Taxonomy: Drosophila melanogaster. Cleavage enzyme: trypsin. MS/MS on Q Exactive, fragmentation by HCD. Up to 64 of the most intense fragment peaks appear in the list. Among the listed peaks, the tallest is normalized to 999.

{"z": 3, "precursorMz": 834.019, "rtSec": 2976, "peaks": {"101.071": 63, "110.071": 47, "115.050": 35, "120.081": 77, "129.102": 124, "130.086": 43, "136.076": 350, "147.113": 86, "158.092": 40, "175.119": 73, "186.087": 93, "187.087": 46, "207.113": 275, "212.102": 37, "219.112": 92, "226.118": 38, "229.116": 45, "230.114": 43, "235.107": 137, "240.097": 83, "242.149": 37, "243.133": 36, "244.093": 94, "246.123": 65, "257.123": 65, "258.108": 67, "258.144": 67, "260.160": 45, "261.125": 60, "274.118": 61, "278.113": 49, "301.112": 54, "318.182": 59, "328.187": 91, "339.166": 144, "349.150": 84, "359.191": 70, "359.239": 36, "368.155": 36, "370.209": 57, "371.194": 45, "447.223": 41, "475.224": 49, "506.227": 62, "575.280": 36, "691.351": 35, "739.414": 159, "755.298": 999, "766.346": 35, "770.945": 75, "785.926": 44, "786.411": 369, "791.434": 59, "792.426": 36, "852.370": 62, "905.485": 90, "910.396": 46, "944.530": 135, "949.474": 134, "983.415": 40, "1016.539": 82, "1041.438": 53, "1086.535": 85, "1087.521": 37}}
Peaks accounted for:
m/z 175.119: y1 +R
m/z 786.411: y7
m/z 949.474: y8 +Y
m/z 1086.535: y9 +H
m/z 766.346: y13²⁺
m/z 852.370: y15²⁺ +GD
m/z 983.415: y17²⁺ +FD
m/z 235.107: b2 +AY
m/z 349.150: b3 +N
m/z 158.092: y1-NH3
m/z 207.113: a2
m/z 301.112: internal NAD
m/z 101.071: Q immonium
m/z 110.071: H immonium
m/z 120.081: F immonium
m/z 136.076: Y immonium
Leading candidate: AYNADFDGDEMNAHYPQSEVAR
Reliability: 0.90
Modifications: none | Monoisotopic mass: 2499.0397 Da | Taxon: Drosophila melanogaster | Order taken from the database: A1-Y2, A4-D5, F6-D7, G8-D9, E10-A13, P16-A21